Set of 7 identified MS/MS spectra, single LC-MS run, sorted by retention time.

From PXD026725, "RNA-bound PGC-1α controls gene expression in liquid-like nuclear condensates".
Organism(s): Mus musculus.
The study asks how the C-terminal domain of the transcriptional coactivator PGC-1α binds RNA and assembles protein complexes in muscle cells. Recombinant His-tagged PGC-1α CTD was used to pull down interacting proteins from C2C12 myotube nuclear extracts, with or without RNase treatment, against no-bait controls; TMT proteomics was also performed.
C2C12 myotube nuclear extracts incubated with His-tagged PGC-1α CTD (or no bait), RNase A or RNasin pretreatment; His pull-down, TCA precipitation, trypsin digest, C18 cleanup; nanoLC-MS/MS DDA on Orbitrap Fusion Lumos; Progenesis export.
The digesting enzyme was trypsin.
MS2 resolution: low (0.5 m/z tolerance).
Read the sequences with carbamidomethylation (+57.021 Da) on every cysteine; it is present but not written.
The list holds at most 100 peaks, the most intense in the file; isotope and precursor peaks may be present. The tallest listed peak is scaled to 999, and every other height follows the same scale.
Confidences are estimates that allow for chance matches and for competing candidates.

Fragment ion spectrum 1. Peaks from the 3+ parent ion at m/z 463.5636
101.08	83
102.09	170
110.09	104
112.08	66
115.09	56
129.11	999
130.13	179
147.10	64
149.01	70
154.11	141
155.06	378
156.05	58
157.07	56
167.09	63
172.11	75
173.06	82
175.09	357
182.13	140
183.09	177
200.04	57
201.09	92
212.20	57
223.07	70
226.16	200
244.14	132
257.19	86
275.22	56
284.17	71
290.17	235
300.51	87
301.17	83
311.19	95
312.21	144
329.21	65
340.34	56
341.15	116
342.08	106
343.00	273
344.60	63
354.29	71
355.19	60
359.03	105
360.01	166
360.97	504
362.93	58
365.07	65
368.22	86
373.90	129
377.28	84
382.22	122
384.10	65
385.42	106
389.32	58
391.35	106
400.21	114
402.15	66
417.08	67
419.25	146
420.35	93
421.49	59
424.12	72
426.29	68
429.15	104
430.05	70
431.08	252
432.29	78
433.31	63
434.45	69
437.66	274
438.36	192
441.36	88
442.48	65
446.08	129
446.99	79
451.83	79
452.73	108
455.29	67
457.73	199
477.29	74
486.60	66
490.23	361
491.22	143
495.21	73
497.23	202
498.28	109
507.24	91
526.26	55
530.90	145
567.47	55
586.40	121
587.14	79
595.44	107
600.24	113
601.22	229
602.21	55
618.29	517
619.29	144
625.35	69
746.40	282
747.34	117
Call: EAGTVGKGGEQAER
Conf.: 0.90
Explained peaks:
y1: 175.09
y7: 746.40
y7 2+: 373.90
y8 2+: 437.66
b2: 201.09
b4: 359.03
b2-H2O: 183.09
b4-H2O: 341.15
b6-H2O: 497.23
a1: 102.09
a2: 173.06
y7 13C: 747.34

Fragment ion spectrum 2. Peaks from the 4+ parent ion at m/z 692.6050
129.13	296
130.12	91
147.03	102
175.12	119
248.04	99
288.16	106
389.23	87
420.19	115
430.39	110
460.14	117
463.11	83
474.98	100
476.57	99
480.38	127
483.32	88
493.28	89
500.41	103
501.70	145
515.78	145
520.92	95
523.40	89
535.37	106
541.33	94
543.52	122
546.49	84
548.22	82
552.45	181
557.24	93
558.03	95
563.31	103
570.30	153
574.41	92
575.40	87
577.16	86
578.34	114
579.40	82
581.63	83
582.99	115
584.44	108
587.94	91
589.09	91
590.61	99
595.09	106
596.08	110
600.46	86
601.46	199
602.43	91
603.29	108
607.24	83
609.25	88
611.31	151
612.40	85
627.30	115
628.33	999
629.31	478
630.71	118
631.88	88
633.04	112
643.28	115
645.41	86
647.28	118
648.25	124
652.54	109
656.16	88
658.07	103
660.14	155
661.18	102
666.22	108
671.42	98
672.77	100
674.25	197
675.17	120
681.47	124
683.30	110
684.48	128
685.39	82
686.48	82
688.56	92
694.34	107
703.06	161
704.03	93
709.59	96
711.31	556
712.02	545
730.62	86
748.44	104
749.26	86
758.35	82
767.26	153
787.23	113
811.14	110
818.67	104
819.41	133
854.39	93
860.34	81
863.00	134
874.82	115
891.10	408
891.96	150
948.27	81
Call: GSDEKKAASLGSSQPSRPHVGEAATATK
Conf.: 0.99
Explained peaks:
y1: 147.03
y2: 248.04
y4: 420.19
y8: 748.44
y14 2+: 711.31
y18 2+: 891.10
b4: 389.23
b6: 645.41
b6-NH3: 628.33
b6-NH3 13C: 629.31

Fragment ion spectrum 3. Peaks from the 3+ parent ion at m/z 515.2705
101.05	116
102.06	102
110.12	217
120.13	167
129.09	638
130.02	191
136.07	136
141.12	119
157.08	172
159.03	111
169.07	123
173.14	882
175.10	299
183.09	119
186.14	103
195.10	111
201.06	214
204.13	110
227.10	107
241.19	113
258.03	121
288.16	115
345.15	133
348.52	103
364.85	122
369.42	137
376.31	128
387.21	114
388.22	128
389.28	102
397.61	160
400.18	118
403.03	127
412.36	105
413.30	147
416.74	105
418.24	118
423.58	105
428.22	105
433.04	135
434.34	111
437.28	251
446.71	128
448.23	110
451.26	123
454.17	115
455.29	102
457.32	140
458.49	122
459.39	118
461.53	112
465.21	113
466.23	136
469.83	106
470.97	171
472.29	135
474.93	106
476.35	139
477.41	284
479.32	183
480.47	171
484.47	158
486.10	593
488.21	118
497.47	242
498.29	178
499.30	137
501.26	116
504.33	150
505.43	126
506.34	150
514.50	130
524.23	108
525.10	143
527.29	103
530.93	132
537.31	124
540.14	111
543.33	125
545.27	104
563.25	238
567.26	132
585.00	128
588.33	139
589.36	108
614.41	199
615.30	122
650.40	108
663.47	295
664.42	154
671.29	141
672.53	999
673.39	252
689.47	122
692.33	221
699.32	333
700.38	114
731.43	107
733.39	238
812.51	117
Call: TVGTNTPPSPGFGRR
Conf.: 0.98
Explained peaks:
y1: 175.10
y3: 388.22
y6: 689.47
y8 2+: 437.28
y9 2+: 486.10
y13 2+: 672.53
b2: 201.06
b3: 258.03
b7: 671.29
a2: 173.14
imm(F): 120.13

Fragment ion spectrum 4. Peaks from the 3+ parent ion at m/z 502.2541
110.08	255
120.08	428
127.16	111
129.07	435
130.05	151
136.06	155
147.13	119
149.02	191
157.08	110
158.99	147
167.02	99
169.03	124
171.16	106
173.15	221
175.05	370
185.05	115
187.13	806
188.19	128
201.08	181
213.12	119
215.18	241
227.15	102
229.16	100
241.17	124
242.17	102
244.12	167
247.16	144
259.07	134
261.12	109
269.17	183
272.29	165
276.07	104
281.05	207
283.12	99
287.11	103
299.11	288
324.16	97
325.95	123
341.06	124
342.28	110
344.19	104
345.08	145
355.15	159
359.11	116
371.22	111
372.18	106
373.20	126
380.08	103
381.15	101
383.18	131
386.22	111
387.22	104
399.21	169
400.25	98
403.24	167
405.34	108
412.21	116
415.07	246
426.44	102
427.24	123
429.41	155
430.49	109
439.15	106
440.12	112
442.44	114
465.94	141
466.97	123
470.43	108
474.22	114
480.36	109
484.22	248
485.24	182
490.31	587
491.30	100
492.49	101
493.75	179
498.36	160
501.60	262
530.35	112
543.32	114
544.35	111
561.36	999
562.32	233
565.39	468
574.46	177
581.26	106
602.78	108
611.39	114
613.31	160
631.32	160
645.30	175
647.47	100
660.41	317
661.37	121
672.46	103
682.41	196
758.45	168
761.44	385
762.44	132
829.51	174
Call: DVEETGITVASVER
Conf.: 0.99
Explained peaks:
y1: 175.05
y3: 403.24
y4: 490.31
y5: 561.36
y6: 660.41
y7: 761.44
b2: 215.18
b3: 344.19
b6: 631.32
y3-NH3: 386.22
b6-H2O: 613.31
a2: 187.13
y4 13C: 491.30
y5 13C: 562.32
y6 13C: 661.37
y7 13C: 762.44

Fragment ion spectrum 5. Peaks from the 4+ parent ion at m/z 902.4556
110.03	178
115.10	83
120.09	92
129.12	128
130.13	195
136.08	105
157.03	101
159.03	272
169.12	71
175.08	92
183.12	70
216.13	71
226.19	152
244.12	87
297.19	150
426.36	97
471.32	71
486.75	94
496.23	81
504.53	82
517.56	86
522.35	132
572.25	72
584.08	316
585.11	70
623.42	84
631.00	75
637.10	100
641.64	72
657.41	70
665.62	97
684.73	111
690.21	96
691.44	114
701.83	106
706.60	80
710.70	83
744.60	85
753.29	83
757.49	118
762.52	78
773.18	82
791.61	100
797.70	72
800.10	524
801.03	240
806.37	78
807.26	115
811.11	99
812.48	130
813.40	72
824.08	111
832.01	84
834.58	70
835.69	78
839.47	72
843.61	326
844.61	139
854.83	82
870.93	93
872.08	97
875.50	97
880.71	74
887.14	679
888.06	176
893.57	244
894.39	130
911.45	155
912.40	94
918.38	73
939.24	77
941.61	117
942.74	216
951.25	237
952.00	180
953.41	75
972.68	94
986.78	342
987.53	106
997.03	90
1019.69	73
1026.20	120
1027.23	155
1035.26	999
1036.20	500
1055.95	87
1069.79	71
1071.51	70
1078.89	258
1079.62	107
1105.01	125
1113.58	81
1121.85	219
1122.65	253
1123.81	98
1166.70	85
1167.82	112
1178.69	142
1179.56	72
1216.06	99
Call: ALTHVTNSSPIGWSSPAQSSPANFNSRPVVSPSAR
Conf.: 0.99
Explained peaks:
y1: 175.08
y8: 812.48
y15 2+: 800.10
y16 2+: 843.61
y17 2+: 887.14
y18 2+: 951.25
y19 2+: 986.78
y20 2+: 1035.26
y21 2+: 1078.89
b5: 522.35
b6: 623.42
b9: 911.45
b12: 1178.69
b18 2+: 918.38
y21-H2O 2+: 1069.79
b8-H2O: 806.37
imm(H): 110.03
imm(F): 120.09
imm(W): 159.03
y8 13C: 813.40
b9 13C: 912.40
b12 13C: 1179.56

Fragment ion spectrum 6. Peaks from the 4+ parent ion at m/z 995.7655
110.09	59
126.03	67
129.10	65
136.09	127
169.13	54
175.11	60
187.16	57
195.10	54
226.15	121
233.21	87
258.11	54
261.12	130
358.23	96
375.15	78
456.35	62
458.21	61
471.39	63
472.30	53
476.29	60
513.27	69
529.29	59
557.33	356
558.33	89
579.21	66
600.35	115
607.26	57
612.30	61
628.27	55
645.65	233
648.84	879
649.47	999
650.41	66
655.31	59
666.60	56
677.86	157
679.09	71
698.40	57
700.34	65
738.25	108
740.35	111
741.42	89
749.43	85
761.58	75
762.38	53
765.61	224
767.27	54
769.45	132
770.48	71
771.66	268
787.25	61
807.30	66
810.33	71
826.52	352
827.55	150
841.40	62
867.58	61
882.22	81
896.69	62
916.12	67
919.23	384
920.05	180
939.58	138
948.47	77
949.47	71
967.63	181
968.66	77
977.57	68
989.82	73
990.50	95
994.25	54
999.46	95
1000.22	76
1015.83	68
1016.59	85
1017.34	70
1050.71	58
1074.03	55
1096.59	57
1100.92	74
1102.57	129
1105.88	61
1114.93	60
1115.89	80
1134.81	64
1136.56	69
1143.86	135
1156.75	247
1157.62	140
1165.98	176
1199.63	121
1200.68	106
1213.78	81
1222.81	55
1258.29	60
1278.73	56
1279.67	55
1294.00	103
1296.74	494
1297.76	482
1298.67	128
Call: LSDPQLSGPGHMRPSFEPPPTTIAAVPPYIGPDTPALR
Conf.: 0.90
Explained peaks:
y1: 175.11
y4: 456.35
y5: 557.33
y7: 769.45
y8: 826.52
y9: 939.58
y10: 1102.57
y11: 1199.63
y11 2+: 600.35
y12: 1296.74
y12 2+: 648.84
y13 2+: 698.40
b17 2+: 919.23
b18 2+: 967.63
b19 3+: 677.86
b22 2+: 1165.98
y12-H2O: 1278.73
b22-H2O 2+: 1156.75
a5: 513.27
imm(H): 110.09
imm(Y): 136.09
y5 13C: 558.33
y7 13C: 770.48
y8 13C: 827.55
y11 13C: 1200.68
y12 13C: 1297.76

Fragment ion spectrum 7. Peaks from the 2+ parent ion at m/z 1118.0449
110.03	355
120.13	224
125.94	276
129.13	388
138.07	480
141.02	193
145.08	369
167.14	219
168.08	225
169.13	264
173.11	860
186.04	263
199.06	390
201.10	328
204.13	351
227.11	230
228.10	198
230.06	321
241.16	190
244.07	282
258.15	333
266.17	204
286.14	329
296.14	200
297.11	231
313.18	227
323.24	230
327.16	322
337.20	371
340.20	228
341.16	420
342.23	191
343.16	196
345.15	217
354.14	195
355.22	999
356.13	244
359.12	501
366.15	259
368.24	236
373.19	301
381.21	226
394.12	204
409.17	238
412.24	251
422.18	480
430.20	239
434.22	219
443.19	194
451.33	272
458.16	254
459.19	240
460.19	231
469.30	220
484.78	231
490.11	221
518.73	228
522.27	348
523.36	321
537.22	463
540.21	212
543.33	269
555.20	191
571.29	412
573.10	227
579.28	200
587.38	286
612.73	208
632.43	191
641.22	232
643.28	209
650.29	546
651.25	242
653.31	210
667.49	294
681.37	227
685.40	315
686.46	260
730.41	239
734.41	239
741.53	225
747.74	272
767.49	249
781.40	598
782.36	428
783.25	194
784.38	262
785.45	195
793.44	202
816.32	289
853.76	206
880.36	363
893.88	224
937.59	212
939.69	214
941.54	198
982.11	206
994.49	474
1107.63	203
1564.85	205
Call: TALSIGGAPCTVLNVMLDCDK
Conf.: 0.99
Explained peaks:
y3: 422.18
y4: 537.22
y5: 650.29
y6: 781.40
y7: 880.36
y8: 994.49
y9: 1107.63
y12 2+: 734.41
y13: 1564.85
b2: 173.11
b3: 286.14
b4: 373.19
b6: 543.33
y1-H2O: 129.13
b4-H2O: 355.22
b8-H2O: 653.31
a2: 145.08
a3: 258.15
a4: 345.15
b4-H2O 13C: 356.13
y5 13C: 651.25